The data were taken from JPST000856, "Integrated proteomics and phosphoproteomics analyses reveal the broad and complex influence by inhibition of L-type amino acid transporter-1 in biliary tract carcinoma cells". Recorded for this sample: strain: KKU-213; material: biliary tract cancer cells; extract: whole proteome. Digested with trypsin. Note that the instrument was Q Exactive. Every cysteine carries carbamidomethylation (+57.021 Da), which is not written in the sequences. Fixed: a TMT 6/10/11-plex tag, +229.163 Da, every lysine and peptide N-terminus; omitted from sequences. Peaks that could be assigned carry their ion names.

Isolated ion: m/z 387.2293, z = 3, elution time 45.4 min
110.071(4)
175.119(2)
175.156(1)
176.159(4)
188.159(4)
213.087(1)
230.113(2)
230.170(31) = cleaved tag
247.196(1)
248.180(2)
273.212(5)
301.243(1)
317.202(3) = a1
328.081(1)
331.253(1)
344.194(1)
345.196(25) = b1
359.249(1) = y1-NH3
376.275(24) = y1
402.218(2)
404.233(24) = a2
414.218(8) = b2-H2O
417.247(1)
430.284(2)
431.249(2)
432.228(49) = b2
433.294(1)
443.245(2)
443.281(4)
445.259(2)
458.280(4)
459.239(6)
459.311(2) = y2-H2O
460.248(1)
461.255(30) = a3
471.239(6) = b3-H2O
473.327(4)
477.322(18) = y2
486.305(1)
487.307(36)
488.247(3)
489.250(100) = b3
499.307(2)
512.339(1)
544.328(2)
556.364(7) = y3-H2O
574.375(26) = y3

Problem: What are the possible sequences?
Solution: {"DSGPPTK": "very high"}

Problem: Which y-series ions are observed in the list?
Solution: y1, y2 and y3.